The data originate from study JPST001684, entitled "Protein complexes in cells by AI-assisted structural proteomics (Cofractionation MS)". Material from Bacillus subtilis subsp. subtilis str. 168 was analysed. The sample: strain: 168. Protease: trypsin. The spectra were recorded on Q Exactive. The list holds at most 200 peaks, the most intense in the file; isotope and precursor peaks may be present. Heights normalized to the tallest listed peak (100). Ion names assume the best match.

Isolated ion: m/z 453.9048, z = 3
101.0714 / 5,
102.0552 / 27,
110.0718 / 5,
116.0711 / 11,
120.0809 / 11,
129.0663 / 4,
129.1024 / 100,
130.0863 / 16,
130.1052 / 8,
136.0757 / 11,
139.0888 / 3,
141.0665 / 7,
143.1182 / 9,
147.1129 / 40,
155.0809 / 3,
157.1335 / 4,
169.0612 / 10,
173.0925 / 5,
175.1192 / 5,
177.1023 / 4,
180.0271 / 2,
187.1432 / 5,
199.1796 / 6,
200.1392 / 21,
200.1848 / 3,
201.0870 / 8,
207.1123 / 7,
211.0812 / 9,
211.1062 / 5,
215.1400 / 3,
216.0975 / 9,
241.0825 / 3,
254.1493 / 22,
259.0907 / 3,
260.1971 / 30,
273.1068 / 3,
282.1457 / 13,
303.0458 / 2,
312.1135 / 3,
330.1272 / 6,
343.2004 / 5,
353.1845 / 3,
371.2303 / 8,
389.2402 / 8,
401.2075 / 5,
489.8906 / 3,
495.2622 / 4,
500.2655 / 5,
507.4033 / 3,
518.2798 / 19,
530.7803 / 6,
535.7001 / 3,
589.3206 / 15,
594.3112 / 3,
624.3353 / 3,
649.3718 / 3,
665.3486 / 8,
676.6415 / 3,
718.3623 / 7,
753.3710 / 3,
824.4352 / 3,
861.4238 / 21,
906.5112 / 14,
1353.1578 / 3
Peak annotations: a1 at 102.0552, y1-18 at 129.1024, y1-17 at 130.0863, y1-18 isotope at 130.1052, y1 at 147.1129, b2-18 at 169.0612, y2 at 260.1971, b3-18 at 282.1457, int. EAE at 330.1272, int. AKE[Methyl] at 343.2004, b4-18 at 353.1845, y3-18 at 371.2303, y3 at 389.2402, y8^2+ at 495.2622, y4 at 518.2798, y9^2+ at 530.7803, y5 at 589.3206, b6-18 at 624.3353, y6 at 718.3623, y7 at 861.4238
Peptide call: EGIAKE[Methyl]EAEELK - fairly confident, 90%
Modifications: methylation on E6; Calculated mass: 1358.6929 Da; Precursor error: -0.3 ppm; Bond coverage: 9 of 11; Residues whose order the peaks leave open: E1-I3